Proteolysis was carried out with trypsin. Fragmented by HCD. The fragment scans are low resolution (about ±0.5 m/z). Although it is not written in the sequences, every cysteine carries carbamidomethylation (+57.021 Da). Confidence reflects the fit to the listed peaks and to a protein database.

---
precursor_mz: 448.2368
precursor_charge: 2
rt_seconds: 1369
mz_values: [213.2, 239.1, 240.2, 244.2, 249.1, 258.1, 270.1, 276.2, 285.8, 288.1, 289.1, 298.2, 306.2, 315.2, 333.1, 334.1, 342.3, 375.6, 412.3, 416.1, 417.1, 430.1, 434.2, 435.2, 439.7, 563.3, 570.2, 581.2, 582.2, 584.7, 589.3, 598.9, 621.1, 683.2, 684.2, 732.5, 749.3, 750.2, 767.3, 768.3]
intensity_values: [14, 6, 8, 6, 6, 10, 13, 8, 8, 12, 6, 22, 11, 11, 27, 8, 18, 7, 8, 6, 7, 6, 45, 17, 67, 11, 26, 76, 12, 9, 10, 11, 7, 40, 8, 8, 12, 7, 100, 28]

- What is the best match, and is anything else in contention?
  KWFTGEK (0.99)

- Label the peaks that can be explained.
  {"258.1": "y2-H2O", "276.2": "y2", "298.2": "b2-NH3", "315.2": "b2", "333.1": "y3", "416.1": "y4-H2O", "417.1": "y4-NH3", "434.2": "y4", "435.2": "y4 isotope", "563.3": "b4", "581.2": "y5", "582.2": "y5 isotope", "749.3": "b6", "767.3": "y6", "768.3": "y6 isotope"}